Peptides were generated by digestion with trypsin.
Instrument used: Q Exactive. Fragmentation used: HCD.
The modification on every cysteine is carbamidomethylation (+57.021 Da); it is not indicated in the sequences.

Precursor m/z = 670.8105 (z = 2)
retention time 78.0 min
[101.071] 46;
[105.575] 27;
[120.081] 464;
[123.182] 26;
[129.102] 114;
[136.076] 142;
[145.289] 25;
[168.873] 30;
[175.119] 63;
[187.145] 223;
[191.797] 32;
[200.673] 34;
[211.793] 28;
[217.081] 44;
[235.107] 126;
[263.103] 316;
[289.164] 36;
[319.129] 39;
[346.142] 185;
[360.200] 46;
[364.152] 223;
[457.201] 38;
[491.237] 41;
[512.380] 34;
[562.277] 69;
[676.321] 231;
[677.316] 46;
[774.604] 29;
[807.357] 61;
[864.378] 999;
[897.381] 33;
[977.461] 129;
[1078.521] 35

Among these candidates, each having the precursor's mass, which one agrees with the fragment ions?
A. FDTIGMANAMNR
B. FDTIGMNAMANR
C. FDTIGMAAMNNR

The answer is B. b and y ions matched in the spectrum: 10 for A, 12 for B and 9 for C.

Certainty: secure, 99%
Ion assignments: {"F immonium": 120.081, "y1": 175.119, "int. DT": 217.081, "a2": 235.107, "b2": 263.103, "y2": 289.164, "b3-H2O": 346.142, "y3": 360.200, "b3": 364.152, "y4": 491.237, "y5": 562.277, "y6": 676.321, "y7": 807.357, "y8": 864.378, "y9": 977.461, "y10": 1078.521}